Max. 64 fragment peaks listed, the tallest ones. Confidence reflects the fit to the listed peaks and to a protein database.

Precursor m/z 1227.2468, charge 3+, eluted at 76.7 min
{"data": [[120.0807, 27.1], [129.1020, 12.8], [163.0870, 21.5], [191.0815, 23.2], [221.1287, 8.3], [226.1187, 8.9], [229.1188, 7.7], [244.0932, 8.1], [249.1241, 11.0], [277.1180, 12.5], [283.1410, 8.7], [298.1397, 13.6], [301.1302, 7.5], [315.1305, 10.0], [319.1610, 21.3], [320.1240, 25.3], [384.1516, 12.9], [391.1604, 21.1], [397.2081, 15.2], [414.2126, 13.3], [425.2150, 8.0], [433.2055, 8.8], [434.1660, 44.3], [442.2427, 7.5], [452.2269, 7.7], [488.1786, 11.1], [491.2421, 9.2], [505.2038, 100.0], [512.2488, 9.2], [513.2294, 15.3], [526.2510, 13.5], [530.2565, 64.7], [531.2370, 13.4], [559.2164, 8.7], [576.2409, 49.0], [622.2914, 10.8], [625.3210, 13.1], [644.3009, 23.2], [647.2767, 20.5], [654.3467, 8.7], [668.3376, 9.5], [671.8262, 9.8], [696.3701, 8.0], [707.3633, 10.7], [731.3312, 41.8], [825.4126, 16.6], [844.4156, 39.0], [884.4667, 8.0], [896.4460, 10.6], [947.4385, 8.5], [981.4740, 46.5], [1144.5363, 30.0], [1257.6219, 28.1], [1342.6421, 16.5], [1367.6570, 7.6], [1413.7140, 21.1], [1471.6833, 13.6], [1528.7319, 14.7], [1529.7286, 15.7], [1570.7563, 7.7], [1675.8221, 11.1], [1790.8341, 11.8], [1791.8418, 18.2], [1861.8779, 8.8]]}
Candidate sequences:
1. [Carbamyl]-FENAAAGNKPEAVEVTFADFDGVLYHISNPNGDK (0.99)
Modified residues: carbamylation on the N-terminus
Formula: C163H239N43O55
Calculated mass: 3678.7227 Da
Share of listed intensity explained: 87%
Protein: Actin-related protein 2/3 complex subunit 2 (ARPC2, O15144)
Residues the ladder does not order: G7-K9, P10-A12, T16-F17, G22-V23, G32-K34
Identified fragments: {"b4+": 505.2038, "y5+": 530.2565, "b5+": 576.2409, "y9+": 981.4740, "b3+": 434.1660, "y7+": 731.3312, "y8+": 844.4156, "y10+": 1144.5363, "y11+": 1257.6219, "imm F": 120.0807, "b2+": 320.1240, "b1+": 191.0815, "y6+": 644.3009, "a1+": 163.0870, "y3+": 319.1610, "y13+": 1413.7140, "b6+": 647.2767, "y16+ isotope": 1791.8418, "b13+": 1342.6421, "y14+ isotope": 1529.7286, "y5-NH3+": 513.2294, "internal PEAV": 397.2081, "y14+": 1528.7319, "internal PEA": 298.1397, "b14+": 1471.6833, "internal PEAVE": 526.2510, "internal LYH": 414.2126, "internal PEAVEV": 625.3210, "internal PNGD": 384.1516, "y1-H2O+": 129.1020, "y16+": 1790.8341, "b4-NH3+": 488.1786, "y15+": 1675.8221, "internal TF": 249.1241, "b12++": 622.2914, "y13++": 707.3633, "internal ENA": 315.1305, "b13++": 671.8262, "y5-H2O+": 512.2488, "y9++": 491.2421, "y4+": 433.2055, "y17+": 1861.8779, "b5-NH3+": 559.2164, "internal TF-CO": 221.1287, "internal EN": 244.0932, "b15+": 1570.7563, "internal VE": 229.1188, "internal HISN": 452.2269, "y25++": 1367.6570, "internal YH": 301.1302}

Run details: Sample organism: Homo sapiens. Sample details: clinical group: histologically normal; time: adult; material: CD4+ T cells; extract: basic reversed-phase peptide fractionation; method: basic reversed-phase fractionation, LTQ Orbitrap Elite; fraction: 18. Digestion: trypsin. Peptides were fragmented with HCD.